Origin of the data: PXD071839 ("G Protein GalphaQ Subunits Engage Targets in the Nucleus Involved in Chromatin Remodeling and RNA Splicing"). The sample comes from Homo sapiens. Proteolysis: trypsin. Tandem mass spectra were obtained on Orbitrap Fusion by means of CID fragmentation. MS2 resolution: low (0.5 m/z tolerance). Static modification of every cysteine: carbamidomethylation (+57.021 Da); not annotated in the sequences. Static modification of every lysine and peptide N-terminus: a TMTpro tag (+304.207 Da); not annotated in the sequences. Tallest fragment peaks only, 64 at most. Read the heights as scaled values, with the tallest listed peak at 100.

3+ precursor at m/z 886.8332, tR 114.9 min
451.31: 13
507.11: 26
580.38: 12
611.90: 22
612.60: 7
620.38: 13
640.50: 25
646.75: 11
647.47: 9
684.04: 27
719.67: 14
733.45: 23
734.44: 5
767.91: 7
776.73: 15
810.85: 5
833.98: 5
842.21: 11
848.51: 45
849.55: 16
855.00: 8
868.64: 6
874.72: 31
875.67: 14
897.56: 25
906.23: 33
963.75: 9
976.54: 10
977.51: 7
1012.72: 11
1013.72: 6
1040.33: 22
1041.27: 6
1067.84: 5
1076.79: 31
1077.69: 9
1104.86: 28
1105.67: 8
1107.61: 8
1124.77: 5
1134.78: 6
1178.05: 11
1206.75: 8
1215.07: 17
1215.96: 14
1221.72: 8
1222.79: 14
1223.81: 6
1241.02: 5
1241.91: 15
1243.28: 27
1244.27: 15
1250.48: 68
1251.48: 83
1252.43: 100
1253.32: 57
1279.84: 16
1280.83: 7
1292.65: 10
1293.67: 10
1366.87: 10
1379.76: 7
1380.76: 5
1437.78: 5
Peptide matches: {"SDLIDQMNASGPIKEK": "high"}
Monoisotopic mass: 2657.4880 Da | Precursor error: -3.8 ppm | Explained intensity: 47% | Organism: Homo sapiens | Neutral mass: 2657.478 Da | Stretches of unproven order: S1-D2, P12-I13
Fragment matches: y1 at 451.31 | y3(2+) or b2 at 507.11 | y2 at 580.38 | b3 at 620.38 | y6(2+) at 640.50 | b9(2+) at 646.75 | y7(2+) at 684.04 | y8(2+) at 719.67 | b4 at 733.45 | b4 iso1 at 734.44 | y9(2+) at 776.73 | y10(2+) at 842.21 | b5 at 848.51 | b5 iso1 at 849.55 | y11(2+) at 906.23 | y12(2+) at 963.75 | b6 at 976.54 | b6 iso1 at 977.51 | y3 at 1012.72 | y3 iso1 at 1013.72 | b14(2+) at 1040.33 | y14(2+) at 1076.79 | b15(2+) at 1104.86 | b7 at 1107.61 | b8 at 1221.72 | y5 at 1222.79 | y5 iso1 at 1223.81 | y6 at 1279.84 | y6 iso1 at 1280.83 | b9 at 1292.65 | b9 iso1 at 1293.67 | y7 at 1366.87 | b10 at 1379.76 | b10 iso1 at 1380.76 | y8 at 1437.78